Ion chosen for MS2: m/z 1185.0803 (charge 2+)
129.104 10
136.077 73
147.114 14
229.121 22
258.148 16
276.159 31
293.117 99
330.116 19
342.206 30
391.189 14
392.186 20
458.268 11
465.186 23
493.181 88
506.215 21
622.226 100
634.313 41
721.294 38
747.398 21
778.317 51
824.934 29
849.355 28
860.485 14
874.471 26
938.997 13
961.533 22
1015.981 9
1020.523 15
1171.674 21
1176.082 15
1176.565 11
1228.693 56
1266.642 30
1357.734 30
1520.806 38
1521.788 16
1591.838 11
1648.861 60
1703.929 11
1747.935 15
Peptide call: C[Pyro-carbamidomethyl]SVYEVGAYEGPITLIKDDEK
Match probability: 70%
Other possibilities: something unlisted - 30%
Measured neutral mass: 2368.146 Da
Assignments: y1-H2O at 129.104, immonium Y at 136.077, y1 at 147.114, int(EV) at 229.121, y2-H2O at 258.148, y2 at 276.159, int(YE) at 293.117, b3 at 330.116, y3 at 391.189, int(VYE) at 392.186, a4 at 465.186, b4 at 493.181, y4 at 506.215, b5 at 622.226, y5 at 634.313, b6 at 721.294, y6 at 747.398, b7 at 778.317, y15²⁺ at 824.934, b8 at 849.355, y7 at 860.485, y16²⁺ at 874.471, y17²⁺ at 938.997, y8 at 961.533, y18²⁺ at 1020.523, y10 at 1171.674, precursor-H2O²⁺ at 1176.082, precursor-NH3²⁺ at 1176.565, y11 at 1228.693, y12 at 1357.734, y13 at 1520.806, y14 at 1591.838, y15 at 1648.861, y16 at 1747.935

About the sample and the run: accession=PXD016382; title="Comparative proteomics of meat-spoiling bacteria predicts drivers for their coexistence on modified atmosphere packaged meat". The sample: material: bacterial cells; medium: meat simulation medium; time: exponential growth phase. Proteolytic enzyme: trypsin. Note that the data were acquired on Q Exactive HF-X with HCD fragmentation.